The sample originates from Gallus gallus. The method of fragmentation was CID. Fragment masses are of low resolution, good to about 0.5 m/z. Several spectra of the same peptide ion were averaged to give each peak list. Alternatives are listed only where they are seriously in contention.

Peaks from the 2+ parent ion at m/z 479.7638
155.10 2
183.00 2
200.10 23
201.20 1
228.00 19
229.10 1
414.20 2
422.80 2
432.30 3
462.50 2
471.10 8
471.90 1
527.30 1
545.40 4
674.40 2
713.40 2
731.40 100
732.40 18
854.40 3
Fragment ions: 200.10 = a(2), 228.00 = b(2), 414.20 = b(4), 422.80 = y(8)++, 432.30 = y(4), 545.40 = y(5), 674.40 = y(6), 713.40 = y(7)-H2O, 731.40 = y(7), 732.40 = y(7) 13C
Sequences that fit: {"NIGELGVEK": "99%"}
Modifications: none; Calculated mass: 957.5131 Da; Explained intensity: 89%; Cleavages seen: 5 of 8; Protein: Vitellogenin-2 (VTG2, P02845); Residues: 919-927